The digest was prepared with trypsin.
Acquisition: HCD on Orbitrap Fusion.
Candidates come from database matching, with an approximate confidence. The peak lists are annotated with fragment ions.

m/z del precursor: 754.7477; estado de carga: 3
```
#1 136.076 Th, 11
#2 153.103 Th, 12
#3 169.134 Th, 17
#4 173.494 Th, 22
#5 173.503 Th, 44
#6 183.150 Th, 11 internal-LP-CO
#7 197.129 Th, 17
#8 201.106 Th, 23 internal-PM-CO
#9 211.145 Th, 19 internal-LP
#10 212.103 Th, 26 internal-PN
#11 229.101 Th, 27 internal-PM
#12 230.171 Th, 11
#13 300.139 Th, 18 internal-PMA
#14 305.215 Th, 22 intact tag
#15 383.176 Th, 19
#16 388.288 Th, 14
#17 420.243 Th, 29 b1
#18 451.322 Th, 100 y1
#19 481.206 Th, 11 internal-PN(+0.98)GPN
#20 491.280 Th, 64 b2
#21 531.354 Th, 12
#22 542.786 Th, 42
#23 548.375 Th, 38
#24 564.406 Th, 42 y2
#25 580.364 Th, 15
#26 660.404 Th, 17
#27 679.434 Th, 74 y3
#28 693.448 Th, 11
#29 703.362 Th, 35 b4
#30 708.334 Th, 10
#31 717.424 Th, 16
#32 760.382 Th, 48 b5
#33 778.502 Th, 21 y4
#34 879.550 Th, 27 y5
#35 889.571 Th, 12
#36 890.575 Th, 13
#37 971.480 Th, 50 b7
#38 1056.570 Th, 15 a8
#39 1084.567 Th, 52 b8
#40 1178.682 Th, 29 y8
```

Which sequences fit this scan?
(+304.21)-DAPN(+0.98)GPNLPMATVDIK(+304.21)
ID confidence: confident

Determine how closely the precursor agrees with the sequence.
Since the calculated m/z is 754.7480, the error works out to -0.4 ppm.

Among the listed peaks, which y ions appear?
y1, y2, y3, y4, y5 and y8.

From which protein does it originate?
Actin nucleation-promoting factor WASL (Wasl, Q91YD9), residues 147 to 162.